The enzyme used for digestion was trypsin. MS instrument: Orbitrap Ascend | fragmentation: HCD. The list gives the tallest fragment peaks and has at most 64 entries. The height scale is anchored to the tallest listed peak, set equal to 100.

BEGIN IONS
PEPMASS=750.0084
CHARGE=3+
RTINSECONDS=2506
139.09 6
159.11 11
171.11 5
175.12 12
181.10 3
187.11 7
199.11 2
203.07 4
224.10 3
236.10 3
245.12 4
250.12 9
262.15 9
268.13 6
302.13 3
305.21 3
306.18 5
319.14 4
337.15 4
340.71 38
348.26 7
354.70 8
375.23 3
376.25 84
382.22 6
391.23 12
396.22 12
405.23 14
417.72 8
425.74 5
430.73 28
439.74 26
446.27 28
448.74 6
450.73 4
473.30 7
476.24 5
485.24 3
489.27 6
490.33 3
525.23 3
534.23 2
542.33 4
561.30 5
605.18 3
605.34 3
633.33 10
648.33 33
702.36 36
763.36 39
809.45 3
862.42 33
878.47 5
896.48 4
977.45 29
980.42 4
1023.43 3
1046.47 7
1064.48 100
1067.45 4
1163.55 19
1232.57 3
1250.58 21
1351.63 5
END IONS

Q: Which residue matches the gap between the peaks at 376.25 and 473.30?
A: They sit 97.05 apart, and that matches proline (P) (residue mass 97.05).

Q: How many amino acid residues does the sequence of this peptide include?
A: The peptide has 18 residues.

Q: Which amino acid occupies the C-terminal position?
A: It is arginine (R).

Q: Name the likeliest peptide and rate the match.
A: [TMTpro]-APC[Carbamidomethyl]S[Phospho]PTSVSDVDSDALSR (prob. 99%)

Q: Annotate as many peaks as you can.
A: 159.11 internal SV-CO; 171.11 internal PT-CO; 175.12 y1; 181.10 internal PT-H2O; 187.11 internal SV; 199.11 internal PT; 203.07 internal SD; 245.12 y2-NH3; 262.15 y2; 302.13 internal VSD; 305.21 tag ion; 348.26 a1; 375.23 y3; 376.25 b1; 446.27 y4; 473.30 b2; 561.30 y5; 605.34 a3; 633.33 b3; 648.33 y6; 702.36 b4-H3PO4; 763.36 y7; 862.42 y8; 977.45 y9; 980.42 b6-H2O; 1046.47 y10-H2O; 1064.48 y10; 1067.45 b7-H2O; 1163.55 y11; 1232.57 y12-H2O; 1250.58 y12; 1351.63 y13